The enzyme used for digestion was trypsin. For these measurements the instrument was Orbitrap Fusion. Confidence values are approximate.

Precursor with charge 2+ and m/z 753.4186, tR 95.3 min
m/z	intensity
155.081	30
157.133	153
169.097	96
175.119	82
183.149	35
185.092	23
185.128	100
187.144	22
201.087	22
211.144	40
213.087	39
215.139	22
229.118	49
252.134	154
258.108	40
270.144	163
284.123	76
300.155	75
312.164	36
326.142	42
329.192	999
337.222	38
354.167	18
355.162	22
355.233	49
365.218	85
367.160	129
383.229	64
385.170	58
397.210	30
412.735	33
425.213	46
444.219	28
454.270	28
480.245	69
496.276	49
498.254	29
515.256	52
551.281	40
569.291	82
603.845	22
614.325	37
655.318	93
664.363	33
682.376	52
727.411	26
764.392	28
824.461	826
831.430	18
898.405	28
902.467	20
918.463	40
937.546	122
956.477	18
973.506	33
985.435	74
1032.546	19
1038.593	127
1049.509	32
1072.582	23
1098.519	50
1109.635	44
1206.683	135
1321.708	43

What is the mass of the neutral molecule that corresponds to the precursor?
Take the m/z, subtract 1.00728, multiply what remains by 2, and you get 1504.823 Da.

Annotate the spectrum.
{"int. PG": 155.08, "a2": 157.13, "int. PA": 169.10, "y1": 175.12, "int. LP-CO": 183.15, "int. DP-CO": 185.09, "b2": 185.13, "int. TL-CO": 187.14, "int. LP": 211.14, "int. DP": 213.09, "int. TL": 215.14, "int. ID": 229.12, "int. PAT-H2O": 252.13, "int. PAT": 270.14, "int. DPA": 284.12, "b3": 300.16, "y3-NH3": 312.16, "y3": 329.19, "int. PATL": 383.23, "int. DPAT": 385.17, "b4": 397.21, "y8^2": 412.74, "y4": 444.22, "int. PLVAD": 496.28, "y5": 515.26, "b6-H2O": 551.28, "b6": 569.29, "y12^2": 603.85, "y6": 614.33, "b7-H2O": 664.36, "b7": 682.38, "y7": 727.41, "y8": 824.46, "y9": 937.55, "y10": 1038.59, "y11": 1109.64, "y12": 1206.68, "y13": 1321.71}

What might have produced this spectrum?
AIDPATLPLVADPGR
How sure: 99%
Runners-up: none

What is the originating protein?
Fumarylacetoacetate hydrolase family protein (SPO2435, Q5LQQ3, Ruegeria pomeroyi), residues 48 to 62.

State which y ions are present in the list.
y1, y3, y4, y5, y6, y7, y8, y9, y10, y11, y12 and y13.